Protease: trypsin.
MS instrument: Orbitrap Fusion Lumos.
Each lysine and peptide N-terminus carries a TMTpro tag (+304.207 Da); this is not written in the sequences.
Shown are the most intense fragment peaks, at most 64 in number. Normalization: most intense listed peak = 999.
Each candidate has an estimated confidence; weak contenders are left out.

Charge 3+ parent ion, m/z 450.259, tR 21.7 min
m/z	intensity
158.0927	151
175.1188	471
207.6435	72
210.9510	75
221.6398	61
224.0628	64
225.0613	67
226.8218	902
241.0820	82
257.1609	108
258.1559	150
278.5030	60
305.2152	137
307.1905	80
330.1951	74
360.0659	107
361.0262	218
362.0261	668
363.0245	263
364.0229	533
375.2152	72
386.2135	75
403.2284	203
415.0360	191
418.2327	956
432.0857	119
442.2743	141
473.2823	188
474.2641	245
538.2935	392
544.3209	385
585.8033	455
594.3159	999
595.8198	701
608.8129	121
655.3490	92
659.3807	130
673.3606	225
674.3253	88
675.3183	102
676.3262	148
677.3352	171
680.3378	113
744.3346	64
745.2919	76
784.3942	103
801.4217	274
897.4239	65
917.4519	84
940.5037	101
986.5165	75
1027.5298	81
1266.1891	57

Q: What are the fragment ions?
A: 175.1188 [y1]; 473.2823 [y4]; 544.3209 [y5]; 673.3606 [y6]; 801.4217 [y7]; 403.2284 [b4++]; 474.2641 [b6++]; 538.2935 [b7++]; 158.0927 [y1-NH3]; 257.1609 [y2-NH3]; 655.3490 [y6-H2O]; 784.3942 [y7-NH3]; 940.5037 [y8-NH3]; 659.3807 [b3-NH3]; 330.1951 [b3-NH3++]; 305.2152 [cleaved tag]

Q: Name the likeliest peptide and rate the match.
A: SRQEAAQVR
Conf.: 0.99